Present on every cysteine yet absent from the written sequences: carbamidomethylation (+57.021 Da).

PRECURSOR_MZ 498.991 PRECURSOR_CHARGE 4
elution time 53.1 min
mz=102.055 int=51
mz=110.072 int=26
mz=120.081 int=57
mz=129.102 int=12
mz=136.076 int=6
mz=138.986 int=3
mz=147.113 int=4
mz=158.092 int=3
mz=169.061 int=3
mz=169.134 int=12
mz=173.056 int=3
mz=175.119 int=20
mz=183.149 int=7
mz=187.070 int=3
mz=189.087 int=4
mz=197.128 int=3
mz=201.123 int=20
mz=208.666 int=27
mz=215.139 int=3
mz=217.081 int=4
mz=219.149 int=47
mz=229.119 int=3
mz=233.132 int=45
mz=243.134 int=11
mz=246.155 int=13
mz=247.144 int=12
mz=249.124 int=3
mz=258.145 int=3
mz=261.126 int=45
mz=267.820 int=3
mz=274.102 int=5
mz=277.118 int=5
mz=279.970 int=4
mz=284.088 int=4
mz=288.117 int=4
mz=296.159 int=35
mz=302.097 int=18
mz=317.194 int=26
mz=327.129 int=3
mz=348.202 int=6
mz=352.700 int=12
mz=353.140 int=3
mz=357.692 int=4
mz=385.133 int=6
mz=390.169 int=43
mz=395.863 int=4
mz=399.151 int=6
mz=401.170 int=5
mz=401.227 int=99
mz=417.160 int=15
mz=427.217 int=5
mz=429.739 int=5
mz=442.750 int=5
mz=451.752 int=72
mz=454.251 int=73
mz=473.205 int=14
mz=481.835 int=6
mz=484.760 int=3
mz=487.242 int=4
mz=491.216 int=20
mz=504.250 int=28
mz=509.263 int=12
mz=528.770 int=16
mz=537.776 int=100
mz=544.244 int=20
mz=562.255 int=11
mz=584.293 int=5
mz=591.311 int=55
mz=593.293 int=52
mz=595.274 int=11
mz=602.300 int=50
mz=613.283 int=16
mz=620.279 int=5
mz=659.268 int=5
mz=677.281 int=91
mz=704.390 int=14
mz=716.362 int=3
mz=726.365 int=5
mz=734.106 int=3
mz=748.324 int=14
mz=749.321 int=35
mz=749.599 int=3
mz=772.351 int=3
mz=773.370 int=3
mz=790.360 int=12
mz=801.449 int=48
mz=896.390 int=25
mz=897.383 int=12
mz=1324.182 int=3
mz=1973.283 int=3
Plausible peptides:
#1 M[Oxidation]IETADIEGDTPLHHAAR (0.99)
Modified residues: oxidation on M1
Theoretical neutral mass: 1991.9371 Da
Backbone bonds with an ion: 16 of 17
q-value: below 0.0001
Order taken from the database: M1-I2
Annotation: 537.776 = y10 2+; 401.227 = y7 2+; 677.281 = b6; 454.251 = y4; 451.752 = y8 2+; 591.311 = y5; 593.293 = y11-H2O 2+; 102.055 = Imm-E; 602.300 = y11 2+; 801.449 = y7; 233.132 = a2; 261.126 = b2; 390.169 = b3; 296.159 = y5 2+; 110.072 = Imm-H; 317.194 = y3; 544.244 = b5-H2O; 175.119 = y1; 201.123 = int. DI-CO; 491.216 = b4; 302.097 = int. EGD; 528.770 = y10-H2O 2+; 613.283 = b6-CH4SO; 417.160 = int. ETAD; 704.390 = y6; 473.205 = b4-H2O; 246.155 = y2; 509.263 = y9 2+; 790.360 = b7; 352.700 = y6 2+; 243.134 = int. IE; 562.255 = b5; 348.202 = int. PLH; 659.268 = b6-H2O; 274.102 = int. GDT; 442.750 = y8-H2O 2+; 726.365 = b7-CH4SO; 427.217 = b4-CH4SO; 284.088 = int. EGD-H2O; 189.087 = int. DT-CO; 217.081 = int. DT; 288.117 = int. TAD; 173.056 = int. GD; 215.139 = int. IE-CO; 267.820 = y7 3+; 187.070 = int. AD; 772.351 = b7-H2O; 158.092 = y1-NH3; 229.119 = int. DI; 197.128 = b2-CH4SO

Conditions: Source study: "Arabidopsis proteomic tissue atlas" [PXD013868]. The sample was sourced from Arabidopsis thaliana. Experimental condition: strain: Columbia-0; genotype: wild type. Protease: trypsin. MS2 spectra: HCD, acquired on Q Exactive HF.